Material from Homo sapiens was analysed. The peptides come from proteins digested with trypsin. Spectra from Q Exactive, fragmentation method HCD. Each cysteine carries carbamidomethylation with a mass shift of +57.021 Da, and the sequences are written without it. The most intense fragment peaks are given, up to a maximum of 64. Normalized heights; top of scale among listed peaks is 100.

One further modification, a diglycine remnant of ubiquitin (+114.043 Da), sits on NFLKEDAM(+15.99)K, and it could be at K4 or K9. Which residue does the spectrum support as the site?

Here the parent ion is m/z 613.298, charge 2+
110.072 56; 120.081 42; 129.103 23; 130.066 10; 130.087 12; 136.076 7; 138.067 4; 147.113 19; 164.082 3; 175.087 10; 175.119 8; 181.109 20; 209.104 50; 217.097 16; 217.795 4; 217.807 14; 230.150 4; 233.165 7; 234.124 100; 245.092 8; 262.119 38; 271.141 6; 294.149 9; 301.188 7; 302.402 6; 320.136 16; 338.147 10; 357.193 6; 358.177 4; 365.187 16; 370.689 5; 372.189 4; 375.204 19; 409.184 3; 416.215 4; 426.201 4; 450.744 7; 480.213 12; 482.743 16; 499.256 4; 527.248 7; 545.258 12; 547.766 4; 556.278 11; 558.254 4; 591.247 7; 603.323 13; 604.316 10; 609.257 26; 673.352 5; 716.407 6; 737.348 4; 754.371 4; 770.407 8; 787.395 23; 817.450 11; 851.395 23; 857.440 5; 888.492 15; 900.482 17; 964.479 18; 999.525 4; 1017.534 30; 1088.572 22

Putting the modification on K4 matches y1 at 147.113, y4 at 480.213 and y5 at 609.257; putting it on K9 does not. It sits on K4: NFLK(+114.04)EDAM(+15.99)K.

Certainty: 99%
Peak labels: immonium F 120.081 | y1-H2O 129.103 | y1-NH3 130.087 | y1 147.113 | y2-CH4SO 230.150 | a2 234.124 | b2-NH3 245.092 | b2 262.119 | y2 294.149 | y3-CH4SO 301.188 | b3-H2O 357.193 | b3-NH3 358.177 | y3 365.187 | K(+114.04)E internal 372.189 | b3 375.204 | y4-CH4SO 416.215 | y6^2 426.201 | y7-CH4SO^2 450.744 | y4 480.213 | y7^2 482.743 | y5-CH4SO 545.258 | y8-NH3^2 547.766 | y8^2 556.278 | K(+114.04)EDA internal 558.254 | y5-H2O 591.247 | y5 609.257 | y6-CH4SO 787.395 | y6 851.395 | y7-CH4SO 900.482 | y7 964.479